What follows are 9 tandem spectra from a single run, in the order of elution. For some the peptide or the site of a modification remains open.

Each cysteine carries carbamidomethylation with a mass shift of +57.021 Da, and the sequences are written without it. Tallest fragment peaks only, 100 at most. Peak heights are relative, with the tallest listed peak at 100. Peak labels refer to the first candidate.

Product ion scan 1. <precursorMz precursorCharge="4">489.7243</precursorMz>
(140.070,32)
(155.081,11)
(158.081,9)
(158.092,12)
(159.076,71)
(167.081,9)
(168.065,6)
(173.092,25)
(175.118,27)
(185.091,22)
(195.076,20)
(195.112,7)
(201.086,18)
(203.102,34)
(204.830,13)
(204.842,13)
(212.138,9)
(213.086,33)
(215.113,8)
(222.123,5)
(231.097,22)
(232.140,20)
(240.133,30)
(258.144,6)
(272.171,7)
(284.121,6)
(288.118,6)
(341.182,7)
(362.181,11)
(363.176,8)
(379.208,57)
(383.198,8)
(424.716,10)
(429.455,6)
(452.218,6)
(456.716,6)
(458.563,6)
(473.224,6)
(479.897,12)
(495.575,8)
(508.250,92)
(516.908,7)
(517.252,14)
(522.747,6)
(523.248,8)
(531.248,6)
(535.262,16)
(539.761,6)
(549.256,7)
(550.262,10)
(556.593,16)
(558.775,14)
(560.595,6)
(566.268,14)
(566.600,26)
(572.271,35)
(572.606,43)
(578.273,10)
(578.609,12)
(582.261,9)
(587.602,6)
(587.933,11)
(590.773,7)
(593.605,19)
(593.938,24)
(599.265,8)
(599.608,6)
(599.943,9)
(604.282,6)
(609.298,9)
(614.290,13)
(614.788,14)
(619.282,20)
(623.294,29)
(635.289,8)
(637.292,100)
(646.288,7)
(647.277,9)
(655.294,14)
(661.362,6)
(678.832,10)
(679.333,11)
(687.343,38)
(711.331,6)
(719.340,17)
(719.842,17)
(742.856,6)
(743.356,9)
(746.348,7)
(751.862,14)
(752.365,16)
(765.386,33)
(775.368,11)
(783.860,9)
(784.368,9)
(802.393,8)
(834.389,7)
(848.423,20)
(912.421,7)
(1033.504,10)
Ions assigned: y(5) (637.292), y(4) (508.250), b(2) (159.076), y(3) (379.208), y(6) (765.386), y(1) (175.118), y(2) (232.140), y(5)-H2O (619.282), y(12)^2+ (719.842), y(1)-NH3 (158.092), y(3)-NH3 (362.181), y(13)^2+ (784.368), y(11)-NH3^2+ (647.277), y(15)^3+ (599.943), y(6)^2+ (383.198), y(2)-NH3 (215.113), y(13)^3+ (523.248), b(3) (288.118), y(12)-NH3^2+ (711.331)
Rank 1: SAETEKEMAT(-18.01)MKEEFGR [0.45]; or SAETEKE(-18.01)MATMKEEFGR [0.30]

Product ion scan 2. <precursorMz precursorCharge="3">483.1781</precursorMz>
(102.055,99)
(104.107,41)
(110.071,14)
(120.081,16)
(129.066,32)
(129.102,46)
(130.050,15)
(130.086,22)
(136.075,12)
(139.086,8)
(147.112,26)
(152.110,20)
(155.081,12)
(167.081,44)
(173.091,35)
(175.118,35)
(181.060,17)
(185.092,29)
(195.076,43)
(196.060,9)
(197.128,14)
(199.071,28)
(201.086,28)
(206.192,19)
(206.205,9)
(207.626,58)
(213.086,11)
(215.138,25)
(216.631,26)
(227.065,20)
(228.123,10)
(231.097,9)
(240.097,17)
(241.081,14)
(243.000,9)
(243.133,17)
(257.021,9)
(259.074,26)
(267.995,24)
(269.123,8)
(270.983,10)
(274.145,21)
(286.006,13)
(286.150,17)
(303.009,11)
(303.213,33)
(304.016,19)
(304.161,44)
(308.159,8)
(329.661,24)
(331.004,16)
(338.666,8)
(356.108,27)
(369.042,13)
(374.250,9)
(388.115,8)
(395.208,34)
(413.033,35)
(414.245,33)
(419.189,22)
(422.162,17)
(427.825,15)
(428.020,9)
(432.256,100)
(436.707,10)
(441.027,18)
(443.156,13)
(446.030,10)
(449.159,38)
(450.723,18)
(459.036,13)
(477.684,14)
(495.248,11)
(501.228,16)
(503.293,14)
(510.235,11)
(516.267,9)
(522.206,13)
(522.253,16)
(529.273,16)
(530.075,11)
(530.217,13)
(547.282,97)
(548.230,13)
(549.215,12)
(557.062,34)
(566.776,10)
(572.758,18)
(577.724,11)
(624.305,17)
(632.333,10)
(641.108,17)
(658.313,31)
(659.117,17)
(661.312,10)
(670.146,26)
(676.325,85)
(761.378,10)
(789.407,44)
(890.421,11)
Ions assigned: y(3) (432.256), a(1) (102.055), y(4) (547.282), y(5) (676.325), y(3)-H2O^2+ (207.626), y(1)-H2O (129.102), y(6) (789.407), int(AE-CO) (173.091), y(6)^2+ (395.208), y(2) (303.213), y(3)-H2O (414.245), y(5)-H2O (658.313), int(AE) (201.086), y(1) (147.112), y(3)^2+ (216.631), b(2)-H2O (259.074), int(EL-CO) (215.138), y(5)-H2O^2+ (329.661), y(1)-NH3 (130.086), y(4)^2+ (274.145), y(2)^2+ (152.110), y(7)-H2O^2+ (450.723), b(3)-H2O (441.027), b(5)-H2O (641.108), int(EL) (243.133), int(ER) (286.150), b(5) (659.117), y(4)-H2O (529.273), int(EDER) (530.217), b(3) (459.036), b(4) (530.075), y(8)^2+ (495.248), b(2)-CH4SO (213.086), y(5)^2+ (338.666)
Rank 1: EM(+15.99)EAELEDERK with an iron(III) ion in place of three protons (+52.911 Da) (unlocalised) [0.90]
Source protein: Myosin-9 (Myh9, Q8VDD5)
Residues: 1593-1603

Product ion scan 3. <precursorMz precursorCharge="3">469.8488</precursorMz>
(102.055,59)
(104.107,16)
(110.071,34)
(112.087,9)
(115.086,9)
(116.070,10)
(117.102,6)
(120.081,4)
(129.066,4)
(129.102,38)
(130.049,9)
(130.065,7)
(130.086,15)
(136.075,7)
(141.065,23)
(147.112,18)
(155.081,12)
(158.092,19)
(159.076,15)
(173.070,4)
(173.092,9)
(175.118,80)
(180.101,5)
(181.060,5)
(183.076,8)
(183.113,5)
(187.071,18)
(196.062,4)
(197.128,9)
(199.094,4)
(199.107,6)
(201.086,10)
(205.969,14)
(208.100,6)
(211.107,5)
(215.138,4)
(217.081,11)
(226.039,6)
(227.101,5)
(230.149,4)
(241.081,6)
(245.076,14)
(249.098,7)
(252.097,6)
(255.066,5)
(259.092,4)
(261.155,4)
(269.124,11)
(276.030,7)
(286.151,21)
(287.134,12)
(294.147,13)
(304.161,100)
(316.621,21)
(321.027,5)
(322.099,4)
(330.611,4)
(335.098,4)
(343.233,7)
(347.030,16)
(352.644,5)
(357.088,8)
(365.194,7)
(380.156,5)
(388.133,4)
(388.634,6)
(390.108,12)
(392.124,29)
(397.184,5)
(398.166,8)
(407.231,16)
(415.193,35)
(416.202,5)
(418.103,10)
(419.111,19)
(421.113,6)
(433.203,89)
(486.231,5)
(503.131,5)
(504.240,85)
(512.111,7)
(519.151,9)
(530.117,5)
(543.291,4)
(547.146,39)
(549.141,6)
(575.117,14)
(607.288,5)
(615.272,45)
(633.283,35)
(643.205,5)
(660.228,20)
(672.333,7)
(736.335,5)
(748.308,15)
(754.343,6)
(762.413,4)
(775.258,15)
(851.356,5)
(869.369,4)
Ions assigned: y(2) (304.161), y(3) (433.203), y(4) (504.240), y(1) (175.118), immonium E (102.055), y(5)-H2O (615.272), b(4) (547.146), y(5) (633.283), y(3)-H2O (415.193), immonium H (110.071), y(2)-H2O (286.151), b(5) (660.228), y(1)-NH3 (158.092), y(6) (748.308), b(6) (775.258), int(DE) (245.076), y(2)-NH3 (287.134), int(DE-CO) (217.081), int(EA) (201.086), int(EA-CO) (173.092), a(4) (519.151), immonium R-NH3 (112.087), int(EA-H2O) (183.076), b(3) (365.194), y(3)-H2O^2+ (208.100), int(EE-H2O) (241.081), b(4)-NH3 (530.117), y(4)-H2O (486.231), b(2)-NH3 (211.107), b(5)-NH3 (643.205), int(EE) (259.092), b(6)^2+ (388.133)
Rank 1: VQHELDEAEER + an iron(III) ion in place of three protons (+52.911 Da) (site open) [0.90]

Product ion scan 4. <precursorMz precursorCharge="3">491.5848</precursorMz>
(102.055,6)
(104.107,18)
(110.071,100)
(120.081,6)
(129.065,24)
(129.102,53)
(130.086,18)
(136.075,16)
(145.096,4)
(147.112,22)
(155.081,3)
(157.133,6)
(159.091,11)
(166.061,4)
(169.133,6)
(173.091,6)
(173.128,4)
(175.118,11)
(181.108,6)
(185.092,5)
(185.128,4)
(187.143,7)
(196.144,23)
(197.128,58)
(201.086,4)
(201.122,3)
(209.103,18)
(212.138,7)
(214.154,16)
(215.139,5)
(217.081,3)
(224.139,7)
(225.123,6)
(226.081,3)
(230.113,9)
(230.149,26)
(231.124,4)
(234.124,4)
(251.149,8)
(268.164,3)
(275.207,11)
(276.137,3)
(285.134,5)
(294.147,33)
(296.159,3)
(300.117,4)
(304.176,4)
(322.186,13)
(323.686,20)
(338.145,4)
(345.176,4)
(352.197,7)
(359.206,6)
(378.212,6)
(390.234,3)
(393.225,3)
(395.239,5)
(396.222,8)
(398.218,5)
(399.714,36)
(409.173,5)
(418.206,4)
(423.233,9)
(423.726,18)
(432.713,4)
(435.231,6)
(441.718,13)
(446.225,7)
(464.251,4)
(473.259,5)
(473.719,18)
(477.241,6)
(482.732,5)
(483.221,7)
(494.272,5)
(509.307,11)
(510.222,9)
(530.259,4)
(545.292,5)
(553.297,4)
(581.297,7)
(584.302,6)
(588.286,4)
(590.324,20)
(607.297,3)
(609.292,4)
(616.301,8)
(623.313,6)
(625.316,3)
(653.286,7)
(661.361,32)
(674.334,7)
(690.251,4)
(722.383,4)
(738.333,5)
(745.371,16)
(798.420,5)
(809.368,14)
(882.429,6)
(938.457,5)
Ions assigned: immonium H (110.071), y(1)-H2O (129.102), y(2) (294.147), y(2)-CH4SO (230.149), y(1) (147.112), b(6)-H2O^2+ (323.686), y(8)^2+ (473.719), y(1)-NH3 (130.086), b(8)-H2O^2+ (423.726), a(2) (214.154), y(7)-CH4SO (745.371), y(7) (809.368), int(LHA) (322.186), y(8)-CH4SO^2+ (441.718), b(5)-H2O (509.307), y(4) (510.222), int(ATLH) (423.233), b(4)-H2O (396.222), y(11)^2+ (616.301), b(11)-H2O^2+ (581.297), int(TLH) (352.197), y(4)-CH4SO (446.225), b(2)-H2O (224.139), y(6)-CH4SO (674.334), b(7)-H2O^2+ (359.206), y(8)-CH4SO (882.429), b(2)-NH3 (225.123), y(11)-CH4SO^2+ (584.302), y(5)-CH4SO (545.292), y(3) (409.173), y(6) (738.333), b(9)-H2O^2+ (473.259), y(5) (609.292), y(3)-CH4SO (345.176), y(9)^2+ (530.259), int(HAQ(+0.98)) (338.145), y(2)-H2O (276.137), b(3)-NH3 (296.159), y(11)-H2O^2+ (607.297)
Rank 1: QIATLHAQ(+0.98)VTDM(+15.99)K [0.99]
Mods: deamidation on Q8 and oxidation on M12
Source protein: Myosin-9 (Myh9, Q8VDD5)
Residues: 1358-1370

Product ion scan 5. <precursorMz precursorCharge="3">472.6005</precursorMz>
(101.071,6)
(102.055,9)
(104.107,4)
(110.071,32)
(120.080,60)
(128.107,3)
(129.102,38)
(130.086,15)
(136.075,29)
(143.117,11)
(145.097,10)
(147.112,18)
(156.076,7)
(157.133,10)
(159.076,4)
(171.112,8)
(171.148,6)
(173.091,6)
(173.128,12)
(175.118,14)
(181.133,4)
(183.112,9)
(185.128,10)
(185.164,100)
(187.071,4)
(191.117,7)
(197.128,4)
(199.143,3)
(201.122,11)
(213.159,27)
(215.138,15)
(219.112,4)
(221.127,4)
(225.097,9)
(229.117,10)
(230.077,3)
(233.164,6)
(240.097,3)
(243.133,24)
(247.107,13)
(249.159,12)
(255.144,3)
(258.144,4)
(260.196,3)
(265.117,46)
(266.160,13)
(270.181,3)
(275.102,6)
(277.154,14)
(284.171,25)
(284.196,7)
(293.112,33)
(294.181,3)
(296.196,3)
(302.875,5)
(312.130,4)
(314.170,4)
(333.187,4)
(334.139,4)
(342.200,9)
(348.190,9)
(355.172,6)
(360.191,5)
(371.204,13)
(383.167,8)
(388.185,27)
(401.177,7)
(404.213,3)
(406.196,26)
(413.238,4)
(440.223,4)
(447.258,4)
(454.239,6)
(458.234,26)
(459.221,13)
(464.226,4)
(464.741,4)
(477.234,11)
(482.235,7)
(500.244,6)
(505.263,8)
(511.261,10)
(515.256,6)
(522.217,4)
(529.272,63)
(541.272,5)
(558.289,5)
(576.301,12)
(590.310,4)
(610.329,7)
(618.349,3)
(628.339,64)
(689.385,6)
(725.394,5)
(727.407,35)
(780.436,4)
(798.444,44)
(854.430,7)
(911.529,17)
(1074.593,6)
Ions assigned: a(2) (185.164), y(6) (628.339), y(5) (529.272), int(Q(+0.98)Y-CO) (265.117), y(8) (798.444), y(1)-H2O (129.102), y(7) (727.407), int(Q(+0.98)Y) (293.112), immonium H (110.071), immonium Y (136.075), b(2) (213.159), y(4) (458.234), int(IQ(+0.98)Y) (406.196), y(2) (284.171), int(IQ(+0.98)) (243.133), y(1) (147.112), y(9) (911.529), y(1)-NH3 (130.086), int(IQ(+0.98)-CO) (215.138), int(YL) (277.154), y(2)-H2O (266.160), y(3) (371.204), int(YL-CO) (249.159), int(Q(+0.98)YLA) (477.234), int(AV-CO) (143.117), int(LA-CO) (157.133), int(LA) (185.128), y(5)-H2O (511.261), b(3) (342.200), int(SH) (225.097), int(YLA) (348.190), b(4) (505.263), int(AV) (171.112), int(ASSH) (383.167), y(6)-H2O (610.329), int(LAV) (284.196), int(VV-CO) (171.148), y(10) (1074.593), b(6) (689.385), y(8)-H2O (780.436), y(9)-H2O^2+ (447.258), int(SSH) (312.130), y(4)-H2O (440.223), int(AS) (159.076), int(VAS) (258.144), b(5) (618.349), int(VV) (199.143), int(AVV) (270.181)
Rank 1: VIQ(+0.98)YLAVVASSHK [0.99]
Mods: deamidation on Q3
Source protein: Myosin-11 (Myh11, O08638)
Residues: 191-203

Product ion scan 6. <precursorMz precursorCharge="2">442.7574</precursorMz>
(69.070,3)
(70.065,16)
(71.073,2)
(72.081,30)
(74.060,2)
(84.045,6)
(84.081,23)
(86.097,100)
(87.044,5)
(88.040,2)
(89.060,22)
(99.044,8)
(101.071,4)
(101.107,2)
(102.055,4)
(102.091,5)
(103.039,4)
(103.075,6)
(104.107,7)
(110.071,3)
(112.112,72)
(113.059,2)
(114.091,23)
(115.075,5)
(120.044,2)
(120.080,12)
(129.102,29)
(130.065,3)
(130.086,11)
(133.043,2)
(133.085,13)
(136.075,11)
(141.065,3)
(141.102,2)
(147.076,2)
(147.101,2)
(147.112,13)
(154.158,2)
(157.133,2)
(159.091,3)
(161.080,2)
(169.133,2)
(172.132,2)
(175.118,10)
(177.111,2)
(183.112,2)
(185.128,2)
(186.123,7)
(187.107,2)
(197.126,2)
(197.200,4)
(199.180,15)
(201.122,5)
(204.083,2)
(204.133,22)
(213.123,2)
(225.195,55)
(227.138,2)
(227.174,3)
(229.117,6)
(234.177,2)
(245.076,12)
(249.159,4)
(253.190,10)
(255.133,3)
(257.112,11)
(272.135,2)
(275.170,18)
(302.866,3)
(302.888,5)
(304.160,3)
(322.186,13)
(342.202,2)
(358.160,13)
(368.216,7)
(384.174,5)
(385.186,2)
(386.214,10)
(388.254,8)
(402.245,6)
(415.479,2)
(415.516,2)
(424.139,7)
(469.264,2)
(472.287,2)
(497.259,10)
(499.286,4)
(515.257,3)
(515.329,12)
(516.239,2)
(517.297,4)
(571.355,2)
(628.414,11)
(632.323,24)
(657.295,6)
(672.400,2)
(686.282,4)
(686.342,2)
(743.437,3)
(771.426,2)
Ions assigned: none
Rank 1: none found

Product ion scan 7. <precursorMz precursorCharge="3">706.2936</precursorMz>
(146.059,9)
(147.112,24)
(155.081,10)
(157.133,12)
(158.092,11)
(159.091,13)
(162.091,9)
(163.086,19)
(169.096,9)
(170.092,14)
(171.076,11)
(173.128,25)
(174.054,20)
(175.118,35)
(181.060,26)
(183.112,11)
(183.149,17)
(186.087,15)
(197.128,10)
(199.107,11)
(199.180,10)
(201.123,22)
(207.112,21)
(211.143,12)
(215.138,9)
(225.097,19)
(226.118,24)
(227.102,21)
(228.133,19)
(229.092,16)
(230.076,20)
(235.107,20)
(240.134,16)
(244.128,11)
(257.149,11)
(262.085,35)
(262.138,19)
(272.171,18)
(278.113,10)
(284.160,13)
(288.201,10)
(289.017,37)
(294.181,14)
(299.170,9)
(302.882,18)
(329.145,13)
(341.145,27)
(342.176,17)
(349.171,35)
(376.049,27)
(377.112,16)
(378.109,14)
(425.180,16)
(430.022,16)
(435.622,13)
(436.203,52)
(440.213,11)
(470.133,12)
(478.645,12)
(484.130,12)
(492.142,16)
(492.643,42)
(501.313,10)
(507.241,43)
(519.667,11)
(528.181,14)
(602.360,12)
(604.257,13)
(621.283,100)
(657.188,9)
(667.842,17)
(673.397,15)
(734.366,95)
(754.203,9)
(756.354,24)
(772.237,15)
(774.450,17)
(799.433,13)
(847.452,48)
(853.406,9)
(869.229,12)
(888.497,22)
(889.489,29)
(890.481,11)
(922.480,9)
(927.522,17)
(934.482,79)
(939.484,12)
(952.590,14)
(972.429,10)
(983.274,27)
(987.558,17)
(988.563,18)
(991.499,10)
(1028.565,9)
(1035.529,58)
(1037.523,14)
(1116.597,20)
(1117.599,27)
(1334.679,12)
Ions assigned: y(6) (621.283), y(7) (734.366), y(9) (934.482), y(10) (1035.529), y(4) (436.203), y(8) (847.452), y(5) (507.241), b(2) (262.085), y(3) (349.171), y(11)-H2O 13C (1117.599), b(8) (983.274), y(1) (147.112), y(11)-H2O (1116.597), y(2) (262.138), b(3) (430.022), int(DNV) (329.145), y(6)-NH3 (604.257), b(7) (869.229), int(PLND) (440.213), y(2)-H2O (244.128), b(6) (754.203), int(LNA) (299.170)
Rank 1: NM(+15.99)DPLNDNVTSLLNASSDK with an iron(III) ion in place of three protons (+52.911 Da); the site is not settled [0.90]
Source protein: Myosin-11 (Myh11, O08638)
Residues: 595-613

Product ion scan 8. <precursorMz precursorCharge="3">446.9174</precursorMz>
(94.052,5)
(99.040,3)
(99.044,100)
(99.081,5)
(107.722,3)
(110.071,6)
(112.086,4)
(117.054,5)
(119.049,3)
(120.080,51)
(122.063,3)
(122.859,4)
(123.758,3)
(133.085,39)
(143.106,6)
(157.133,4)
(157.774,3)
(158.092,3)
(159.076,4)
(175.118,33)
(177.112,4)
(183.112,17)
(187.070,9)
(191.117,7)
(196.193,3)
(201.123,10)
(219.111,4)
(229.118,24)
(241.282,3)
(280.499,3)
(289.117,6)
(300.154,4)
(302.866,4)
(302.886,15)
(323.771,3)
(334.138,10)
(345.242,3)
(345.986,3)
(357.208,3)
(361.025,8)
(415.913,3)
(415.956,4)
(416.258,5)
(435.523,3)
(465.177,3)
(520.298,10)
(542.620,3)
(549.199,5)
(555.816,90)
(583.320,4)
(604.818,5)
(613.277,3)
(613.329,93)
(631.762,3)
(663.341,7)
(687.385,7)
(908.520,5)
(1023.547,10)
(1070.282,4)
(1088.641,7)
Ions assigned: y(10)^2+ (613.329), y(9)^2+ (555.816), immonium F (120.080), y(1) (175.118), b(2) (229.118), y(8)^2+ (520.298), a(2) (201.123), int(DAF) (334.138), int(DA) (187.070), y(5)-NH3 (663.341), int(AF-CO) (191.117), y(10)-NH3^2+ (604.818), y(3) (416.258), b(3) (300.154), int(AF) (219.111), int(DA-CO) (159.076), immonium R-NH3 (112.086), y(1)-NH3 (158.092)
Rank 1: LDAFLVLEQLR with a sodium ion in place of a proton (+21.982 Da); the site is not settled [0.90]
Source protein: Myosin-11 (Myh11, O08638)
Residues: 690-700

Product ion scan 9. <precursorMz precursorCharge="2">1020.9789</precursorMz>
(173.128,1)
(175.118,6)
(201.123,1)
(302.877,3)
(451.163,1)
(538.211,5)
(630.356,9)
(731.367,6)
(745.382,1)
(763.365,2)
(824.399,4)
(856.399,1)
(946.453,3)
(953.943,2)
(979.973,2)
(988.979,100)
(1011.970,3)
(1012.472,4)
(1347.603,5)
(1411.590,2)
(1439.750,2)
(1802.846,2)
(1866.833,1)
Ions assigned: precursor-CH4SO^2+ (988.979), y(6) (630.356), y(1) (175.118), b(12)-CH4SO (1347.603), b(5) (538.211), y(15)-CH4SO^2+ (824.399), precursor-NH3^2+ (1012.472), precursor-H2O^2+ (1011.970), b(17)-CH4SO (1802.846), y(13)-CH4SO (1439.750), b(12) (1411.590), y(7) (745.382), a(2) (173.128), y(15)^2+ (856.399), b(2) (201.123), b(17) (1866.833)
Rank 1: SLEADLM(+15.99)QLQEDLAAAER, carrying a sodium ion in place of a proton (+21.982 Da) at an undetermined site [0.40]

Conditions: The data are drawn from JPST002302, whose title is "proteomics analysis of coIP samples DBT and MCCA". The biological material was derived from Mus musculus. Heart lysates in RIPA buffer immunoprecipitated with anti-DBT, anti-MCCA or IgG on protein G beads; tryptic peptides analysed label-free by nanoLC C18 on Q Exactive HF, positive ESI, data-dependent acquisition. Conditions of this sample: genotype: wild type; treatment: anti-MCCA antibody pull-down. The sample was digested using trypsin. MS/MS fragmentation: HCD.